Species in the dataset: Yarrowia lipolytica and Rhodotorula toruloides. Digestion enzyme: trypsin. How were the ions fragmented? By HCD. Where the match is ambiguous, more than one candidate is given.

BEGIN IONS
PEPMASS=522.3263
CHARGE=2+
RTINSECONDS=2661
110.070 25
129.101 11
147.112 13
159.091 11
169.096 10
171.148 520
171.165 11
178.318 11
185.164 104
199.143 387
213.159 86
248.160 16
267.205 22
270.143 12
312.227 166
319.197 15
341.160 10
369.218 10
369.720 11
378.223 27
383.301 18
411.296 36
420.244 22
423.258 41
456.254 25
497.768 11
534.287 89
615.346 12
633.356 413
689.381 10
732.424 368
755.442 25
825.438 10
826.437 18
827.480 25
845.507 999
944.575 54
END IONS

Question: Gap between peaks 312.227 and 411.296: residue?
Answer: The two peaks differ by 99.069; this matches valine (V), residue mass 99.068.

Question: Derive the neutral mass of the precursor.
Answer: With 1.00728 as the proton mass, (m/z − 1.00728) × 2 = 1042.638 Da.

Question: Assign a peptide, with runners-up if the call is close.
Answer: VVLVVNTATK (99%)

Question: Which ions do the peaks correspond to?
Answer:
y8	845.51
a2	171.15
y6	633.36
b2	199.14
y7	732.42
b3	312.23
int. VL-CO	185.16
y5	534.29
int. VL	213.16
y9	944.58
y8 2+	423.26
b4	411.30
y4	420.24
a4	383.30
y2	248.16
y3	319.20
y1	147.11
y6-H2O	615.35
y1-H2O	129.10

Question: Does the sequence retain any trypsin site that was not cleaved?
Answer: No missed cleavages.

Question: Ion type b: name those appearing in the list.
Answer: b2, b3 and b4.

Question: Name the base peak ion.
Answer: m/z 845.507 = y8; the last 8 residues (LVVNTATK), charge 1+.